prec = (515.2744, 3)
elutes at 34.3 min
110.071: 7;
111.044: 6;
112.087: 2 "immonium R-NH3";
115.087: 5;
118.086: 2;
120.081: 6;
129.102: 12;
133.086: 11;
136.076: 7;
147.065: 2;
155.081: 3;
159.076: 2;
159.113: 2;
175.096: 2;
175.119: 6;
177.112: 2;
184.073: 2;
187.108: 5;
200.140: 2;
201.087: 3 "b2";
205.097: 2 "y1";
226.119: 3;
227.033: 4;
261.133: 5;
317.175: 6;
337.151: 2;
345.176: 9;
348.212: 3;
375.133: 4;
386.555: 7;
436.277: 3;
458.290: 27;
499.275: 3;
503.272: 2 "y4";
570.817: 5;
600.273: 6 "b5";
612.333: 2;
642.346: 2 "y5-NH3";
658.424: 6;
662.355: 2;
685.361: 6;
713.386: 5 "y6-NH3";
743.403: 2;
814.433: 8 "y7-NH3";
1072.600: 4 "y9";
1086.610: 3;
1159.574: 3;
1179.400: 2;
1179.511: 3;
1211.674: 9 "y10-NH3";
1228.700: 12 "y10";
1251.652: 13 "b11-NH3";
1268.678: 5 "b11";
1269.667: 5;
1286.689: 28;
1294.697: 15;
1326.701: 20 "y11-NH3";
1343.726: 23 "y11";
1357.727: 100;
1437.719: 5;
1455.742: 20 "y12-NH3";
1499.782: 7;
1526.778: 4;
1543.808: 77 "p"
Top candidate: AEDRQLTARARAW [high, 99%]
Theoretical neutral mass: 1542.8015 Da
Explained intensity: 37%
Bonds covered: 7 of 12
From protein: Galactose-3-O-sulfotransferase 4 (GAL3ST4, Q96RP7)
Organism: Homo sapiens

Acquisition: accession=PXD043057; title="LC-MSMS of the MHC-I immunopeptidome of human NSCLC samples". The material is from Homo sapiens. Conditions of this sample: material: lung tumor tissue; clinical group: non-small cell lung carcinoma; extract: MHC class I immunoprecipitation (W6/32), eluted peptides. Digestion protocol: none (no protease). The instrument in this experiment was orbitrap.